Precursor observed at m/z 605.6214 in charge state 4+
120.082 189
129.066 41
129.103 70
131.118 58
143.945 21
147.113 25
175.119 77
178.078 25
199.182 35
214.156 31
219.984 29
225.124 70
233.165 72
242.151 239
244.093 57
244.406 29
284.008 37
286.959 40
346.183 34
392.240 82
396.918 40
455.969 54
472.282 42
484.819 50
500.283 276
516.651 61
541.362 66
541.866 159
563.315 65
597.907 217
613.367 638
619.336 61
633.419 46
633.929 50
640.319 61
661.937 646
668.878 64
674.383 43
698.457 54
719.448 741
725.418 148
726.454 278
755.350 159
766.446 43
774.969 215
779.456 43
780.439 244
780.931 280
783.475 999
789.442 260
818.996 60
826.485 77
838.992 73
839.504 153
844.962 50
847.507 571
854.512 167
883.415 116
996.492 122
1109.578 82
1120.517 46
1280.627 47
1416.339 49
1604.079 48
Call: RLTELLGAQDGALLVRLLQALR 99%
Modified residues: none; Calculated monoisotopic mass: 2418.4435 Da; Mass error: +5.4 ppm; Intensity explained: 63%; Source protein: Tumor necrosis factor receptor superfamily member 6B (TNFRSF6B, O95407); Position in protein: 260-281; Species: Homo sapiens; Precursor neutral mass: 2418.456 Da; Residues whose order the peaks leave open: R1-E4, V15-L21
Peak assignments: [(783.475, "b7"), (719.448, "y13 2+"), (661.937, "y12 2+"), (613.367, "b5"), (847.507, "y16 2+"), (726.454, "b6"), (500.283, "b4"), (242.151, "int LQ"), (597.907, "y10 2+"), (774.969, "y14-NH3 2+"), (854.512, "b8"), (392.240, "b7 2+"), (175.119, "y1"), (838.992, "y16-NH3 2+"), (541.362, "y9 2+"), (818.996, "y15 2+"), (244.093, "int QD"), (698.457, "a6"), (484.819, "y8 2+"), (633.419, "y11 2+"), (766.446, "b7-NH3"), (129.066, "int GA"), (214.156, "int LQ-CO")]

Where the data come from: Taxonomy: Homo sapiens. Cleaved with trypsin. Fragmentation = HCD.